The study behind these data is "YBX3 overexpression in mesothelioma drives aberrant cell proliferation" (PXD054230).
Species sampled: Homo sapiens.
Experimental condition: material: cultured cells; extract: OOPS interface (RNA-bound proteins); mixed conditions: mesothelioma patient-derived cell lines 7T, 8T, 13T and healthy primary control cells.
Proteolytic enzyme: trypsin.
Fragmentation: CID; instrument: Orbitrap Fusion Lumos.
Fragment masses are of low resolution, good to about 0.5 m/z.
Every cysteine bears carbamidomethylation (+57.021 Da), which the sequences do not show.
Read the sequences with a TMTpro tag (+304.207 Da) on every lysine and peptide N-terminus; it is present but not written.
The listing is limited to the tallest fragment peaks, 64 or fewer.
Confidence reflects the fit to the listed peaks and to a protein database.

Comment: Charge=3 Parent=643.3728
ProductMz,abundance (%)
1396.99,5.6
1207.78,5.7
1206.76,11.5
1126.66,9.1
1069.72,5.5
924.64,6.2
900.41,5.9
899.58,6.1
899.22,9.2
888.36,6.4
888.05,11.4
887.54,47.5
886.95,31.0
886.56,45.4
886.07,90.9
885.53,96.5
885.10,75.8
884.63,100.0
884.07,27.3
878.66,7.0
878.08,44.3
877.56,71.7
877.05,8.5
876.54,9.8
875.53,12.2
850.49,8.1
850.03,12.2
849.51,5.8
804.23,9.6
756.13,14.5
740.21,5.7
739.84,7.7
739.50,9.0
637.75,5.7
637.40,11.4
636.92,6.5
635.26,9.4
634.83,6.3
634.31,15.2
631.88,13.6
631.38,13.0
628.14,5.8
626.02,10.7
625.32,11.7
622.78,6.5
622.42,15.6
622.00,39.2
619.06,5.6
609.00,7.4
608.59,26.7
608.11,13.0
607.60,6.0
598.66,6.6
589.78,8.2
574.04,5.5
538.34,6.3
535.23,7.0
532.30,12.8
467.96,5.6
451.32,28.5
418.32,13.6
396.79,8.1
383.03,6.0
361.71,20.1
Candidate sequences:
1. INPYVLSDKDR (0.90)
PTMs: only the fixed ones | Formula: C74[13C]14H144N18[15N]4O25 | Calculated monoisotopic mass: 1927.1024 Da | Bonds covered: 6 of 10 | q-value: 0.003 | Source protein: Leucyl-cystinyl aminopeptidase (LNPEP, Q9UIQ6) | Residues: 718-728 | Taxon: Homo sapiens
Identified fragments:
y(3)++ 361.71
b(4)++ 396.79
b(1) 418.32
b(2) 532.30
precursor-H2O+++ 637.40
y(10)++ 756.13
b(10)++ 877.56
y(5) 924.64
b(8) 1206.76
b(8) 13C 1207.78